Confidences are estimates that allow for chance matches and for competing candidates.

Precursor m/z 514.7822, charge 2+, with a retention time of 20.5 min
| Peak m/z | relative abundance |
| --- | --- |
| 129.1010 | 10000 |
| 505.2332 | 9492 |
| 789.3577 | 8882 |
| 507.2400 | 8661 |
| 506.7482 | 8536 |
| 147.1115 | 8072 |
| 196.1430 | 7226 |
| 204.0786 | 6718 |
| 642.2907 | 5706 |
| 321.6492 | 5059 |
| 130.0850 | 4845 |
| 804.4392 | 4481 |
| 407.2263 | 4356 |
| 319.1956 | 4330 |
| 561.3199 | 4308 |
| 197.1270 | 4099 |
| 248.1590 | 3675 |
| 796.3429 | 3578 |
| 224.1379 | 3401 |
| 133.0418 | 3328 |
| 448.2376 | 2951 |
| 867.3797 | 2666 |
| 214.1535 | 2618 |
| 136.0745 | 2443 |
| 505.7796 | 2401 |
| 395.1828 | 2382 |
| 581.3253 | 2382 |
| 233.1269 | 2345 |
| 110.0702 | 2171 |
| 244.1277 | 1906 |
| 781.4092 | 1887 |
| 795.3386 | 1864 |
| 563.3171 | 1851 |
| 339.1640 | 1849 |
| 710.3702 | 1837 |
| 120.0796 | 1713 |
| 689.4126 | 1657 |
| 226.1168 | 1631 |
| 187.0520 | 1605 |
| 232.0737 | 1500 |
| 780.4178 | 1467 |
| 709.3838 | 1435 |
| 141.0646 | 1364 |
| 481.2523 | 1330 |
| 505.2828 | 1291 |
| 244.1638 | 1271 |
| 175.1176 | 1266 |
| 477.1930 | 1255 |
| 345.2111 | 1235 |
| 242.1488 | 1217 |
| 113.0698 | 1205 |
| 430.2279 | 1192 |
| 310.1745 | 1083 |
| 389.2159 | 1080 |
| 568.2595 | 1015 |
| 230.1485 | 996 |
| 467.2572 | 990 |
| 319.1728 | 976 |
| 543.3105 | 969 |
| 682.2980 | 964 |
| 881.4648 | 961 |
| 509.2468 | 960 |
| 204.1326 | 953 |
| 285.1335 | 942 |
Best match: [-17.0265]-QIDKLEATK
Estimated confidence: almost certain
Modified residues: cyclisation to pyroglutamate on the N-terminus | Monoisotopic mass: 1027.5550 Da | Mass error: -5.0 ppm | Intensity explained: 34% | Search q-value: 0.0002 | From protein: Methionine--tRNA ligase (metG, A5FLM7) | Location: 581-589 | Organism: Flavobacterium johnsoniae | Neutral mass: 1027.550 Da
Peak identities: y(1) = 147.1115, y(2) = 248.1590, y(3) = 319.1956, y(4) = 448.2376, y(5) = 561.3199, y(6) = 689.4126, y(6)++ = 345.2111, y(7) = 804.4392, b(5) = 581.3253, b(6) = 710.3702, b(7) = 781.4092, y(1)-H2O = 129.1010, y(1)-NH3 = 130.0850, y(2)-H2O = 230.1485, y(4)-H2O = 430.2279, y(5)-H2O = 543.3105, b(5)-H2O = 563.3171, a(2) = 197.1270, precursor-H2O++ = 505.7796

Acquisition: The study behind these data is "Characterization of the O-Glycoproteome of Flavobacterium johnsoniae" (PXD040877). The origin of the sample is Flavobacterium johnsoniae UW101. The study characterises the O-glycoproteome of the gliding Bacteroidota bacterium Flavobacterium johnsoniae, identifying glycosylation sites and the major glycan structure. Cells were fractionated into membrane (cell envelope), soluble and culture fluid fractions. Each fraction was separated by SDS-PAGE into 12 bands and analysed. Experimental condition: strain: UW101; material: soluble fraction; extract: SDS-PAGE gel bands, trypsin digest. Enzyme used for proteolysis: trypsin. Source instrument: Orbitrap Fusion Lumos.